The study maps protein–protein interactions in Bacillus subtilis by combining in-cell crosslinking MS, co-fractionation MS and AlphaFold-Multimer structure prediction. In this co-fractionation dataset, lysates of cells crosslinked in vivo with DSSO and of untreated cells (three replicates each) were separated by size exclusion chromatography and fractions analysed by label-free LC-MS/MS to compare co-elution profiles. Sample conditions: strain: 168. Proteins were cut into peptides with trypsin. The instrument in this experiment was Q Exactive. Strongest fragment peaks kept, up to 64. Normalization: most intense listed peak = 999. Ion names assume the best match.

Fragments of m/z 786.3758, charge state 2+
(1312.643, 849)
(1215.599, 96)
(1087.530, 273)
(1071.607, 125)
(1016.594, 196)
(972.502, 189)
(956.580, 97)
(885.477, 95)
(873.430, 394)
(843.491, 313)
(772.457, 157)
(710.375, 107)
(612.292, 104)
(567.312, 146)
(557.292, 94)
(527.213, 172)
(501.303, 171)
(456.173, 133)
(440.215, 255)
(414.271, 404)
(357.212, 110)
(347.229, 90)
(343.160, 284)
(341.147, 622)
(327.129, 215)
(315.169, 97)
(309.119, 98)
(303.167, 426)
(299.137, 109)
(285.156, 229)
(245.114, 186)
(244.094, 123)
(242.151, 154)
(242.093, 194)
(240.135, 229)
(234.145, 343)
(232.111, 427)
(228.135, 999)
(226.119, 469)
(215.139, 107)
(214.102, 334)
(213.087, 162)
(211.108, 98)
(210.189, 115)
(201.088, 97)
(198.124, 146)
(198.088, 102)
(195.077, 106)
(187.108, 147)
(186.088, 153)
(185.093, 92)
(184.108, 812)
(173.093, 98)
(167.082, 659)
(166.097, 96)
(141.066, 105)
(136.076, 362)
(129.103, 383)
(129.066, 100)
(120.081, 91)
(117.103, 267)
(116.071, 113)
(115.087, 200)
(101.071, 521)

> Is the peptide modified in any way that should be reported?
Yes, methylation on E8.

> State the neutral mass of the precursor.
(m/z − 1.00728) × 2 = 1570.737 Da.

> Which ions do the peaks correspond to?
234.145 [y2 +SK] | 347.229 [y3 +L] | 567.312 [y5 +GY] | 710.375 [y6 +E(+14.02)] | 873.430 [y7 +Y] | 972.502 [y8 +V] | 1087.530 [y9 +D] | 1215.599 [y10 +Q] | 1312.643 [y11 +P] | 129.103 [y1-H2O] | 242.093 [b2-H2O] | 101.071 [a1] | 232.111 [a2] | 341.147 [internal PQD] | 343.160 [internal QDV] | 440.215 [internal PQDV] | 527.213 [internal YE(+14.02)GY] | 136.076 [immonium Y]

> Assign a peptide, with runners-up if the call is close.
  QMPQDVYE(+14.02)GYLSK (prob. 90%)

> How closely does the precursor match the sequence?
With a calculated m/z of 786.3741, the error comes to +2.1 ppm.

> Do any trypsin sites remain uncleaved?
No missed cleavages.